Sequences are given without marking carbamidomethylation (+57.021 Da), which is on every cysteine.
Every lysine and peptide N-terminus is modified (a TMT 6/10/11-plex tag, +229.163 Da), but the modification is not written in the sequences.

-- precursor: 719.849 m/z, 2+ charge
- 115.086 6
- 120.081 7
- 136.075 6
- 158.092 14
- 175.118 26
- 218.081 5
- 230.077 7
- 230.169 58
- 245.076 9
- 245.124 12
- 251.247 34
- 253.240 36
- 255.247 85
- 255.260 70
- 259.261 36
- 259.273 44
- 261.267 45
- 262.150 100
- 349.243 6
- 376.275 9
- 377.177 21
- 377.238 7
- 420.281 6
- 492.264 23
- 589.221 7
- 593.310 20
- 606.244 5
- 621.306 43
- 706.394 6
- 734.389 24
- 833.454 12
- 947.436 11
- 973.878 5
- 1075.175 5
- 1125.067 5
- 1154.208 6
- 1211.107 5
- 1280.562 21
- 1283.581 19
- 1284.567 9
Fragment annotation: y1 +R (175.12); y2 +S (262.15); y3 +D (377.18); y5 +ND (606.24); y8 +EIV (947.44); b1 +F (377.24); b2 +D (492.26); b3 +E (621.31); b4 +I (734.39); b5 +V (833.45); y1-NH3 (158.09); y2-NH3 (245.12); y5-NH3 (589.22); a1 (349.24); a3 (593.31); a4 (706.39); F immonium (120.08); cleaved tag (230.17)
Match: FDEIVNDDSR
How sure: 0.99
Chemical formula: C58[13C]4H96N15[15N]O23
Monoisotopic mass: 1437.6939 Da
Cleavages seen: 8 of 9
Protein match: Protein disulfide-isomerase (MGAL_10B041861, A0A8B6G1S8)
Protein positions: 372-381
Precursor neutral mass: 1437.683 Da
Stretches of unproven order: N6-D7

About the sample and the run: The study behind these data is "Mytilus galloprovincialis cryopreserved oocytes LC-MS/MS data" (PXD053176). Organism of origin: Mytilus galloprovincialis. Protein digestion was performed with trypsin. Measured on LTQ Orbitrap Elite.